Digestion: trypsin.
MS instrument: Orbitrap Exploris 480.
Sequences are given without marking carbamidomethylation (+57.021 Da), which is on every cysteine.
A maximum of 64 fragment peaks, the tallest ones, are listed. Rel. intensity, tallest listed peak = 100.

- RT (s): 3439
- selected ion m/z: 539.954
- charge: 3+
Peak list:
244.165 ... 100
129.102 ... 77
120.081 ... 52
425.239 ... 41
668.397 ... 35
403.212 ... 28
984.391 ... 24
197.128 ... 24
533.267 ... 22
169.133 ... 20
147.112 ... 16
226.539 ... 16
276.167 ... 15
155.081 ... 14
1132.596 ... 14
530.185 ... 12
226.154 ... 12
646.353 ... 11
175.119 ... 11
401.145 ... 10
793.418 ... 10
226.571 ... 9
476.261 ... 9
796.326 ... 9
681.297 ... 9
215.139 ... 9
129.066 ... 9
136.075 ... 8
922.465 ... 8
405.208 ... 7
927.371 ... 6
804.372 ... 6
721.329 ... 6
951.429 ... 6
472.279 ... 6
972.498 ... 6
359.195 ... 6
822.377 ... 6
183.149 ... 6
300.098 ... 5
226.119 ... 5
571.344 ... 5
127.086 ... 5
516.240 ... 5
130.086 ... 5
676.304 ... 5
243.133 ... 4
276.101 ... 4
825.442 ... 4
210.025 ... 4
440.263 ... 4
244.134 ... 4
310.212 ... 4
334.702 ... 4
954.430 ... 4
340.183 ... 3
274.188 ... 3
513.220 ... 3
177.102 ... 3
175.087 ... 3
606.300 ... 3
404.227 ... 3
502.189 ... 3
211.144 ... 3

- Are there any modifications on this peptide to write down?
  None.

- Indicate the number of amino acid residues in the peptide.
  Length: 13 residues.

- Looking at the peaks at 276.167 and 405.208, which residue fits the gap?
  Subtraction gives 129.041, which matches the residue mass of glutamate (E) (129.043).

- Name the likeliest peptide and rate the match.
  IEDKPIEFIQETR
Posterior probability: 99%

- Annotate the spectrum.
  120.08: imm. F
175.12: y(1)
215.14: a(2)
243.13: b(2)
276.17: y(2)
340.18: b(6)-NH3^2
405.21: y(3)
516.24: y(4)-NH3
533.27: y(4)
646.35: y(5)
793.42: y(6)
825.44: b(7)
922.47: y(7)
972.50: b(8)
1132.60: y(9)

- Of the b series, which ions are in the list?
  b2, b7 and b8.

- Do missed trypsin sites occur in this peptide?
  None.